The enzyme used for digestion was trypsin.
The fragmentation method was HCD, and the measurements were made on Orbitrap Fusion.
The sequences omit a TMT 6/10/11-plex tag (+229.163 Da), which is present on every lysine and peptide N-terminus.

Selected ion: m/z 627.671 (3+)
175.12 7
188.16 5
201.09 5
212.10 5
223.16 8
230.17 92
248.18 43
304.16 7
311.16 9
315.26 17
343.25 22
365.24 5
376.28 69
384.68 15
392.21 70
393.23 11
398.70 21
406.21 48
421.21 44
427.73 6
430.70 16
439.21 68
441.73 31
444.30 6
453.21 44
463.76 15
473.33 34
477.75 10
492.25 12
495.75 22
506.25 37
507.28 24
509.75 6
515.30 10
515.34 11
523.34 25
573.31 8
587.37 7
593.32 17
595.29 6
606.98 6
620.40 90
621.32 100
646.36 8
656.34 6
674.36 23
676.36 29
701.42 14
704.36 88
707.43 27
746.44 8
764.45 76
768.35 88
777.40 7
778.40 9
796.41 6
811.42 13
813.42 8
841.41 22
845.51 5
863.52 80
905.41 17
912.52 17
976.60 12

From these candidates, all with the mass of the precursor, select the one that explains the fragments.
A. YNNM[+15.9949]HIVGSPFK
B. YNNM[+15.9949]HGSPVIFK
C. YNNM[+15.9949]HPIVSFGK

The answer is A. Matched b and y ions per candidate: 14 for A, 9 for B and 8 for C.

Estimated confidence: highly likely, 90%
Marked peaks:
ion	m/z
y1	376.28
y2	523.34
y3	620.40
y4	707.43
y5	764.45
y6	863.52
y7	976.60
b1	393.23
b2	507.28
b3	621.32
b4	768.35
b5	905.41
b5^2+	453.21
b6^2+	509.75
y5-H2O	746.44
y6-H2O	845.51
b4-CH4SO	704.36
b5-CH4SO	841.41
a1	365.24
a3	593.32
tag ion	230.17